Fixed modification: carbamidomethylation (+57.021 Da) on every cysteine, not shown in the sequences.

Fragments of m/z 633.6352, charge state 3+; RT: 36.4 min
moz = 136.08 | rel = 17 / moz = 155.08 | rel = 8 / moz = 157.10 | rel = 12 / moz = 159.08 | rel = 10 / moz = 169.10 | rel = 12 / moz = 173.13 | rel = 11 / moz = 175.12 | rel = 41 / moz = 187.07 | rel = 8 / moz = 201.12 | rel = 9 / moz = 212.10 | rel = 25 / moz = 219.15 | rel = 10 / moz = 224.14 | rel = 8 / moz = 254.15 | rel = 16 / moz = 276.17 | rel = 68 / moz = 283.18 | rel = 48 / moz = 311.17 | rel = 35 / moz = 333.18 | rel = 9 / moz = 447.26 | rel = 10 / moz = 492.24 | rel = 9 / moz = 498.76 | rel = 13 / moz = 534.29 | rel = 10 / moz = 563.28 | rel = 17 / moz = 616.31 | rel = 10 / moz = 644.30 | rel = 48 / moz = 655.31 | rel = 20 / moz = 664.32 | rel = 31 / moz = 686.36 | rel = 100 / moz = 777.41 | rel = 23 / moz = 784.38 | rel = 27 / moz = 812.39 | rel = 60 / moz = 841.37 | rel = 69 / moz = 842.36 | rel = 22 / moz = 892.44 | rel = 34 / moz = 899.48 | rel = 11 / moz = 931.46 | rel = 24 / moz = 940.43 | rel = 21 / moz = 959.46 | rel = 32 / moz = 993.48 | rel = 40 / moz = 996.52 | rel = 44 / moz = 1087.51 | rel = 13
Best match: REAGTEPAFVGEYTDTR 99%
PTMs: none
Error: +1.7 ppm
Intensity explained: 42%
Bond coverage: 8 of 16
Precursor neutral mass: 1897.884 Da
Cleavage: one end was not made by the enzyme
Interpreted peaks:
ion	m/z
immonium Y	136.08
y1	175.12
y2	276.17
y4	492.24
a6	616.31
b6	644.30
y5	655.31
b8	812.39
y7	841.37
a9	931.46
y8	940.43
b9	959.46
y9	1087.51

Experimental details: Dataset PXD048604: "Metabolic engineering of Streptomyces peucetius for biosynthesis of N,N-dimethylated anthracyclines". Organism of origin: Streptomyces peucetius subsp. caesius. Peptides were generated by digestion with trypsin. Instrument: Q Exactive HF (fragmentation by HCD).